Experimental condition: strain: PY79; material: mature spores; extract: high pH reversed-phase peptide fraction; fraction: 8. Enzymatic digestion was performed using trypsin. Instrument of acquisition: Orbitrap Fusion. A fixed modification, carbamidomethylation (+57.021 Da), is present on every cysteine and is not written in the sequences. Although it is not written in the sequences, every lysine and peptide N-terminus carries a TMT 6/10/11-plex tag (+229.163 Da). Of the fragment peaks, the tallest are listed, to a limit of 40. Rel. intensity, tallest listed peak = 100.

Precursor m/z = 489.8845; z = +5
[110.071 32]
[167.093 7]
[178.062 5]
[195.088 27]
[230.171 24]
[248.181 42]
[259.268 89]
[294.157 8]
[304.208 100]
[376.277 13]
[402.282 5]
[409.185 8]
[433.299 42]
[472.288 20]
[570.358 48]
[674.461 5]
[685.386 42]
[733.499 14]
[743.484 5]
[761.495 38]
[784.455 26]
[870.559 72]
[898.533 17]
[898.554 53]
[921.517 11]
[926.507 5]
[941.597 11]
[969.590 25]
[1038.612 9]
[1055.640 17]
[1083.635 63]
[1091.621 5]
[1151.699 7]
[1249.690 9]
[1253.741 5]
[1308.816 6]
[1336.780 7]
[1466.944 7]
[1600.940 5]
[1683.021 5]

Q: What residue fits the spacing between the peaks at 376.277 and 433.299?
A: Gap: 57.022 | Match: glycine (G) | Residue mass: 57.021

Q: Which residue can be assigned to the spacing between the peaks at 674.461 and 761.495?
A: Gap of 87.034 observed, consistent with residue mass 87.032 for serine (S).

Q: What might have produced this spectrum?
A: SKSHANIGTIGHVDHGK - 99%

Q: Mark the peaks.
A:
a4: 870.559
b6: 1083.635
b4: 898.554
y3: 570.358
y4: 685.386
y2: 433.299
b3: 761.495
Imm-H: 110.071
internal GH: 195.088
y5: 784.455
b5: 969.590
intact tag: 230.171
a6: 1055.640
a3: 733.499
y1: 376.277
a5: 941.597
y6: 921.517
y10: 1249.690
internal GHVD: 409.185
internal GHV: 294.157
internal GH-CO: 167.093
b9-H2O: 1336.780
b8: 1253.741
b3-H2O: 743.484
b2: 674.461
y8: 1091.621

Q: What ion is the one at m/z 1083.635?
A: m/z: 1083.635 | Ion: b6 | Description: the first 6 residues (SKSHAN), charge 1+

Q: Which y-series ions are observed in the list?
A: y1, y2, y3, y4, y5, y6, y8 and y10.